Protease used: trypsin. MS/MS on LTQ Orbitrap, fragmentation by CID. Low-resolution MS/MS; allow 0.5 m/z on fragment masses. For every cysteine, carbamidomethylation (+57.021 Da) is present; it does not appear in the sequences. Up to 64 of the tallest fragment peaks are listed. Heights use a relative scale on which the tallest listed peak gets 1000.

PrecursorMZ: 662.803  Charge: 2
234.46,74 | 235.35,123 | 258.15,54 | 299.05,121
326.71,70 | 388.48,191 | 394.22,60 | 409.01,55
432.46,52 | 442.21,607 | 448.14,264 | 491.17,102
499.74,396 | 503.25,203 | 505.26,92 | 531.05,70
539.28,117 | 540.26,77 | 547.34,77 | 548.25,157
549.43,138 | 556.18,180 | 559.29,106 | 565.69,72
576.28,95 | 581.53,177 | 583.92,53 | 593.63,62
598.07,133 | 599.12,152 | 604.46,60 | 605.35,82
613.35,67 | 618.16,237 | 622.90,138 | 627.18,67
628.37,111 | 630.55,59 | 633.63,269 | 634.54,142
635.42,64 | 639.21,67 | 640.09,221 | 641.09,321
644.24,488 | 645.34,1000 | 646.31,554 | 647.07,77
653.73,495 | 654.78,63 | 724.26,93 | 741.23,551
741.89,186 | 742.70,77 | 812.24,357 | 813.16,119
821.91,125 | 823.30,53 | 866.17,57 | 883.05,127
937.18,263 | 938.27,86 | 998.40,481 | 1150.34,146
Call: YYDAATHDVNR
Assignment confidence: confident, 99%
Chemical formula: C57H81N17O20
Monoisotopic mass: 1323.5844 Da
Intensity explained: 37%
Bonds covered: 7 of 10
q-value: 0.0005
Measured neutral mass: 1323.591 Da
Order not shown by the fragments: D3-A4, V9-N10
Fragment annotation:
234.46,74 <none> | 235.35,123 <none> | 258.15,54 <none> | 299.05,121 <a2>
326.71,70 <none> | 388.48,191 <none> | 394.22,60 <none> | 409.01,55 <none>
432.46,52 <none> | 442.21,607 <b3 or y8²⁺> | 448.14,264 <none> | 491.17,102 <none>
499.74,396 <y9²⁺> | 503.25,203 <y4> | 505.26,92 <none> | 531.05,70 <none>
539.28,117 <none> | 540.26,77 <none> | 547.34,77 <none> | 548.25,157 <none>
549.43,138 <none> | 556.18,180 <none> | 559.29,106 <none> | 565.69,72 <none>
576.28,95 <none> | 581.53,177 <none> | 583.92,53 <b5> | 593.63,62 <none>
598.07,133 <none> | 599.12,152 <none> | 604.46,60 <none> | 605.35,82 <none>
613.35,67 <none> | 618.16,237 <none> | 622.90,138 <none> | 627.18,67 <none>
628.37,111 <none> | 630.55,59 <none> | 633.63,269 <none> | 634.54,142 <none>
635.42,64 <none> | 639.21,67 <none> | 640.09,221 <y5> | 641.09,321 <none>
644.24,488 <none> | 645.34,1000 <none> | 646.31,554 <none> | 647.07,77 <none>
653.73,495 <precursor-H2O²⁺> | 654.78,63 <none> | 724.26,93 <y6-NH3> | 741.23,551 <y6>
741.89,186 <none> | 742.70,77 <none> | 812.24,357 <y7> | 813.16,119 <y7 13C>
821.91,125 <none> | 823.30,53 <none> | 866.17,57 <y8-NH3> | 883.05,127 <none>
937.18,263 <b8> | 938.27,86 <b8 13C> | 998.40,481 <y9> | 1150.34,146 <b10>